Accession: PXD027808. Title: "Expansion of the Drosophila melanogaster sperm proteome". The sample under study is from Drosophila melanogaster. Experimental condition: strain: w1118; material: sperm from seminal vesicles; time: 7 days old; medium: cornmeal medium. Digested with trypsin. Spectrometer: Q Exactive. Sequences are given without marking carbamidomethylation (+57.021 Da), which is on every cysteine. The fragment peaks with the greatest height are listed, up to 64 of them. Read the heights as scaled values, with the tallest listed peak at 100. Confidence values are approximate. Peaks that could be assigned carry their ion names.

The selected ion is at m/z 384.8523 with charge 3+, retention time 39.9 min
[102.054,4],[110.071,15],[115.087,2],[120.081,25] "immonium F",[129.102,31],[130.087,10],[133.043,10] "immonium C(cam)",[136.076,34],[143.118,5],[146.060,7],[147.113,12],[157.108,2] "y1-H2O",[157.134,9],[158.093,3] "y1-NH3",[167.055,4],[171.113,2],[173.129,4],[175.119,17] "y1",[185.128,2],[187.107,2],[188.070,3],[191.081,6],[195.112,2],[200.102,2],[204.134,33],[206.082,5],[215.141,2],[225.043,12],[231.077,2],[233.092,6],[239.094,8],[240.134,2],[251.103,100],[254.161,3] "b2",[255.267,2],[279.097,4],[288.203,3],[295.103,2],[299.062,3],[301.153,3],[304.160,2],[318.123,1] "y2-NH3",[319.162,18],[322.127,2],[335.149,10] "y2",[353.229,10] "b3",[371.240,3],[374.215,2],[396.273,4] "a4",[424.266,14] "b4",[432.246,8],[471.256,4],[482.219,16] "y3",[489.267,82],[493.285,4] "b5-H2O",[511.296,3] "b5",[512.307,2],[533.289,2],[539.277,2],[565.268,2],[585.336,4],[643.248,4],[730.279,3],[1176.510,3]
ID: RPVASCFCR
Probability: 0.99
Other candidates: none
Mods: only the fixed ones
Theoretical neutral mass: 1151.5328 Da
Precursor mass error: +2.0 ppm
Backbone bonds with an ion: 7 of 8
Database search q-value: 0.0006
Protein match: Uncharacterized protein (CG2164, Q8IMJ2)
Location: 736-744
Taxon: Drosophila melanogaster
Precursor neutral mass: 1151.535 Da
Stretches of unproven order: R1-P2